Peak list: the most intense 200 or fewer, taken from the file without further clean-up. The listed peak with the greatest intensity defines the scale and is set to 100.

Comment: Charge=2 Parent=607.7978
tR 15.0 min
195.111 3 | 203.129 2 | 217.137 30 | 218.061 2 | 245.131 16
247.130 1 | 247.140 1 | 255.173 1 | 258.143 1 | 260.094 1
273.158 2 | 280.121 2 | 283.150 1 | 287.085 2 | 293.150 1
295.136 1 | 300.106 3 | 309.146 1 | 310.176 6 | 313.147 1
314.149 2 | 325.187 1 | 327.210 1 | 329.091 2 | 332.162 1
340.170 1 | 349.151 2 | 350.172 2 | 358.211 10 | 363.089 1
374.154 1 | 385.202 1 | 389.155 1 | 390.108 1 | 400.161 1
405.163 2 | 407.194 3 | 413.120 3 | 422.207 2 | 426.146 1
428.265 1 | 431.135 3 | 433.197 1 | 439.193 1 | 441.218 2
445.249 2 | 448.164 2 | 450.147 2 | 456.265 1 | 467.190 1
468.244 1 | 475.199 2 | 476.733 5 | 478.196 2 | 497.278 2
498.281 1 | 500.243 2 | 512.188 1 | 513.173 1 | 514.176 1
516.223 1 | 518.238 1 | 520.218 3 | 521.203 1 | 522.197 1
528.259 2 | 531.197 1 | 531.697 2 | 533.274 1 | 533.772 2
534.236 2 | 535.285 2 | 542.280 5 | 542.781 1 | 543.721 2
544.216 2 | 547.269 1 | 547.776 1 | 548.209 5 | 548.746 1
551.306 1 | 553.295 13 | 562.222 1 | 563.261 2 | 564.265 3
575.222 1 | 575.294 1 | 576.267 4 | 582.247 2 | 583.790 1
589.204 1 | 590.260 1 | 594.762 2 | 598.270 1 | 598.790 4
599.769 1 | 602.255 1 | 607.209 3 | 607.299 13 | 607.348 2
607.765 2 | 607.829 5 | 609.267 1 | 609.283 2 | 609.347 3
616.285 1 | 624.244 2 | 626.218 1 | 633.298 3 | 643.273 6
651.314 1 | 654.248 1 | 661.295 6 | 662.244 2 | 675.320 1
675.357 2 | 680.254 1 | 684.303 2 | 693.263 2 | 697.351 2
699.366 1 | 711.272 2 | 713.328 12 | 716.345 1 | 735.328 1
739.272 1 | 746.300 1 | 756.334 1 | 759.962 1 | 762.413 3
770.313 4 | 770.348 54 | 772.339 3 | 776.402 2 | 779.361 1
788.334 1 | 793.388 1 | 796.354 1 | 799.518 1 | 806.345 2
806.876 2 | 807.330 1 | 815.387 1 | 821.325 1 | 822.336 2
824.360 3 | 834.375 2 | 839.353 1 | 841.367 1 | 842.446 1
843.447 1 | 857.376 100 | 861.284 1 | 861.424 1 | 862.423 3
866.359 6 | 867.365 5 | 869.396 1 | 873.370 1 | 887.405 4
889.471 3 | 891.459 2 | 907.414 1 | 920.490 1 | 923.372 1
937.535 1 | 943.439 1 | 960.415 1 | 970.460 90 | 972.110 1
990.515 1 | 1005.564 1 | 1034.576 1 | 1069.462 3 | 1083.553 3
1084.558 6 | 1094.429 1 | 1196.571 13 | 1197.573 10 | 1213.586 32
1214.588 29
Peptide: MLLSGC[Carbamidomethyl]GSVYK (99%)
Modified residues: carbamidomethylation on C6; Theoretical neutral mass: 1213.5835 Da; Precursor mass error: -2.0 ppm; Explained intensity: 54%; Backbone bonds with an ion: 8 of 10; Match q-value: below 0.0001; Taxon: Akkermansia muciniphila
Fragment assignments: {"217.137": "a(2)", "245.131": "b(2)", "258.143": "internal LSG", "293.150": "y(2)-NH3", "310.176": "y(2)", "332.162": "internal SVY-H2O", "350.172": "internal SVY", "358.211": "b(3)", "407.194": "internal GSVY", "445.249": "b(4)", "476.733": "y(9)-H2O²⁺", "533.274": "y(10)-H2O²⁺", "533.772": "y(10)-NH3²⁺", "535.285": "y(5)-H2O", "542.280": "y(10)²⁺", "542.781": "y(10)²⁺ isotope", "553.295": "y(5)", "598.790": "parent-H2O²⁺", "713.328": "y(6)", "770.348": "y(7)", "788.334": "b(8)-H2O", "806.345": "b(8)", "839.353": "y(8)-H2O", "857.376": "y(8)", "887.405": "b(9)-H2O", "970.460": "y(9)", "1083.553": "y(10)", "1214.588": "parent"}

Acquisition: This one is from Akkermansia muciniphila ATCC BAA-835. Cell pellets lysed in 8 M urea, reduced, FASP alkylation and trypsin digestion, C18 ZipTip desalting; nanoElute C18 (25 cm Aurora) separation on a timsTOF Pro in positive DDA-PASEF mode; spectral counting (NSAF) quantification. Recorded for this sample: strain: ATCC BAA-835; treatment: monoculture; medium: BHI base medium; material: cell pellet; time: 24 h. Protein cleavage by trypsin. Spectra were acquired on timsTOF Pro.